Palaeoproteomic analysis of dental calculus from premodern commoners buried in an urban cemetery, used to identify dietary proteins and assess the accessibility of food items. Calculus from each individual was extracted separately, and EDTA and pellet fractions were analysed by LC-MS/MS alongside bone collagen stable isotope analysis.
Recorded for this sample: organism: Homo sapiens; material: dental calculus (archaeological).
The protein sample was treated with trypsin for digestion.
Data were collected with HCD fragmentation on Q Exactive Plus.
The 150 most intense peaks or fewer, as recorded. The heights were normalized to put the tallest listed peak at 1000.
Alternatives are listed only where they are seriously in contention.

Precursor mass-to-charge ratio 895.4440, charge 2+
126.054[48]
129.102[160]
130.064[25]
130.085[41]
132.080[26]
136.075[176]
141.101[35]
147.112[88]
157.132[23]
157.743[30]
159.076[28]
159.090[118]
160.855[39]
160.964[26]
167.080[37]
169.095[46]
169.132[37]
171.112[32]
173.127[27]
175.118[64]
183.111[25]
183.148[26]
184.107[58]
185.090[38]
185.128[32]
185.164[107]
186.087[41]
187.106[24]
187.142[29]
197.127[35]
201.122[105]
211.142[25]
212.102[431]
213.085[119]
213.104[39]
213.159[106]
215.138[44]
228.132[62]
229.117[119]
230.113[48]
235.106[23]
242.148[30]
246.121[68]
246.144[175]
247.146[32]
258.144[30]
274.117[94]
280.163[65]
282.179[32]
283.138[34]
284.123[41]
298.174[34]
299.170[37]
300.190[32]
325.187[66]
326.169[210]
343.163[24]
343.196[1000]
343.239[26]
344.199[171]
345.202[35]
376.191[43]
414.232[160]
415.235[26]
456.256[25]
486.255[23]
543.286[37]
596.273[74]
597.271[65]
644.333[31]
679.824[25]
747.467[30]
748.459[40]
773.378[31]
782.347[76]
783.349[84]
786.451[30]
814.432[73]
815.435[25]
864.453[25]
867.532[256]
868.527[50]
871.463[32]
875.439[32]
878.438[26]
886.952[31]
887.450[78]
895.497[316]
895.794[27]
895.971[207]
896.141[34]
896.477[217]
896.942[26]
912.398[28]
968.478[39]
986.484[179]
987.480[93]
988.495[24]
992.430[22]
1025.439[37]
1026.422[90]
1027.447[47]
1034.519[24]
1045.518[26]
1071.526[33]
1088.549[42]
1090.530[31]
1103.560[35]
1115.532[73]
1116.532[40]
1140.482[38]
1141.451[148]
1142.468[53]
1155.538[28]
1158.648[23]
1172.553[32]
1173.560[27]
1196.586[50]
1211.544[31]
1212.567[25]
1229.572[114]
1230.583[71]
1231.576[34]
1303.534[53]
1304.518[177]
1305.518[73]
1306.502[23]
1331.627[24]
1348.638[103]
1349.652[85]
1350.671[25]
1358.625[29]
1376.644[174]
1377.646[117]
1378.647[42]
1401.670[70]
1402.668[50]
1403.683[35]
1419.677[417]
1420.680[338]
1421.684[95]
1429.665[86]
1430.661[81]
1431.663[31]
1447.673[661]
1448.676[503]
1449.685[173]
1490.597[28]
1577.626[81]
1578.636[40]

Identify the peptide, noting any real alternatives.
ERGLSTGLGDEGGFAPNL
Estimated probability: 90%

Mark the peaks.
246.144 y2, 343.196 y3, 414.232 y4, 456.256 b4, 543.286 b5, 644.333 b6, 814.432 b8, 871.463 b9, 986.484 b10, 1115.532 b11, 1172.553 b12, 1229.572 b13, 1376.644 b14, 1447.673 b15, 228.132 y2-18, 229.117 y2-17, 325.187 y3-18, 326.169 y3-17, 968.478 b10-18, 1211.544 b13-18, 1358.625 b14-18, 679.824 b14-18(2+), 1429.665 b15-18, 1348.638 a14, 1419.677 a15, 258.144 internal-GLS, 283.138 internal-APN, 247.146 y2 isotope, 344.199 y3 isotope, 345.202 y3 2nd isotope, 415.235 y4 isotope, 815.435 b8 isotope, 987.480 b10 isotope, 1116.532 b11 isotope, 1173.560 b12 isotope, 1230.583 b13 isotope, 1231.576 b13 2nd isotope, 1349.652 a14 isotope, 1377.646 b14 isotope, 1378.647 b14 2nd isotope, 1420.680 a15 isotope, 1421.684 a15 2nd isotope, 1430.661 b15-18 isotope, 1431.663 b15-18 2nd isotope, 1448.676 b15 isotope, 1449.685 b15 2nd isotope